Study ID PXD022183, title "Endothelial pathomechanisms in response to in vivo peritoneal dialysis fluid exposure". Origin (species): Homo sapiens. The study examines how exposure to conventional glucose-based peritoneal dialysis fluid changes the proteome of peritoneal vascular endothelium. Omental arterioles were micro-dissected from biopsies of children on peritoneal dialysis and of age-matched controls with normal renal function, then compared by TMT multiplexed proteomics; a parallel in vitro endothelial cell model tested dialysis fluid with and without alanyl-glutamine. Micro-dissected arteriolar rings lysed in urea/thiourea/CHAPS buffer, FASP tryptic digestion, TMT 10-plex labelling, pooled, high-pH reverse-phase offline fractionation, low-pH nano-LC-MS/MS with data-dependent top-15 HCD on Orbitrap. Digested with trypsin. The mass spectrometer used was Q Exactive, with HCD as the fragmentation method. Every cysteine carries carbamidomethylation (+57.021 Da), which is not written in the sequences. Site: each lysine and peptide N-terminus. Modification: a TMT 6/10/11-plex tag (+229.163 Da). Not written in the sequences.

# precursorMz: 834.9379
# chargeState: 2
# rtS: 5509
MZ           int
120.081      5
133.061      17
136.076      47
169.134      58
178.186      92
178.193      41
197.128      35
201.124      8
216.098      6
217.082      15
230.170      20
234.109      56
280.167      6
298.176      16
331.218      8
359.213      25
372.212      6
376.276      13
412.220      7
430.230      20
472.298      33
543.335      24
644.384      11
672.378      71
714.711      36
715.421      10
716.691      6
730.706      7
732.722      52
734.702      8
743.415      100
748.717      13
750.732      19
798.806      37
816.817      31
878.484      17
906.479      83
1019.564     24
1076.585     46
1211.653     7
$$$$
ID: EIAEAYLGYPVTN
Probability correct: 0.99
Also possible: none
Theoretical neutral mass: 1667.8609 Da
Precursor mass error: +0.2 ppm
Share of listed intensity explained: 67%
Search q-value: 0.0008
From protein: Heat shock 70 kDa protein 1A (HSPA1A, P0DMV8)
Taxon: Homo sapiens
Stretches of unproven order: P10-V11
What each peak is: 133.06 -> y1 | 136.08 -> Imm-Y | 169.13 -> internal-PV-CO | 197.13 -> internal-PV | 201.12 -> internal-VT | 216.10 -> y2-H2O | 217.08 -> y2-NH3 | 230.17 -> whole tag | 234.11 -> y2 | 280.17 -> internal-PVT-H2O | 298.18 -> internal-PVT | 331.22 -> a1 | 359.21 -> b1 | 412.22 -> y4-H2O | 430.23 -> y4 | 472.30 -> b2 | 543.34 -> b3 | 644.38 -> a4 | 672.38 -> b4 | 715.42 -> a5 | 743.42 -> b5 | 878.48 -> a6 | 906.48 -> b6 | 1019.56 -> b7 | 1076.59 -> b8